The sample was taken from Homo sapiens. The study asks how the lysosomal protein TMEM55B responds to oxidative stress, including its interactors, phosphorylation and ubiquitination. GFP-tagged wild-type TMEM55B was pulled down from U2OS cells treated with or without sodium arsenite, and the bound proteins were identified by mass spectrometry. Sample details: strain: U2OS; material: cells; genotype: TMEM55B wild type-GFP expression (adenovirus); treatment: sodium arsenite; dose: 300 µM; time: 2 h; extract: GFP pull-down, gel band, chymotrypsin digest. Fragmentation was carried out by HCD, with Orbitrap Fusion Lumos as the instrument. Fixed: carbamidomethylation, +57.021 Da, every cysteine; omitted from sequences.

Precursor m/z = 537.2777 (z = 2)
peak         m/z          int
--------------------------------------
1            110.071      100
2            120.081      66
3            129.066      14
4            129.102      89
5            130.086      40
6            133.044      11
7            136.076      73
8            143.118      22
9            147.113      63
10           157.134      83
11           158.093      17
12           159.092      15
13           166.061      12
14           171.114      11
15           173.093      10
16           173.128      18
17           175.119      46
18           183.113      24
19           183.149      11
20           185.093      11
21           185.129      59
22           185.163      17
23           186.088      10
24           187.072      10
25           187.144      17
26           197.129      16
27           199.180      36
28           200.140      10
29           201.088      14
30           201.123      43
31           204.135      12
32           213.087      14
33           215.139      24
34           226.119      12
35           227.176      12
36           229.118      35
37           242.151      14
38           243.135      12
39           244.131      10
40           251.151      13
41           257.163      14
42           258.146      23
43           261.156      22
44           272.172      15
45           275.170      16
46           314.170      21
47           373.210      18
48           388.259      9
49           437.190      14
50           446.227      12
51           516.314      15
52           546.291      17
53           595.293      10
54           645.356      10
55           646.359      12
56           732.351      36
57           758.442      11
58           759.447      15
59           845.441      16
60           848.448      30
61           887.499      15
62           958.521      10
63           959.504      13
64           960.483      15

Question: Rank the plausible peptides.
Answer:
#1 LDLGEGDLNK [0.99]

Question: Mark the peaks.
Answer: 147.113 y1, 261.156 y2, 546.291 y5, 732.351 y7, 845.441 y8, 229.118 b2, 129.102 y1-H2O, 130.086 y1-NH3, 244.131 y2-NH3, 201.123 a2
Apparently also in the isolation window: LAELEGALQK [z=2] - 185.129 b2, 275.170 y2, 314.170 b3, 388.259 y3, 516.314 y5, 645.356 y6, 758.442 y7, 958.521 y9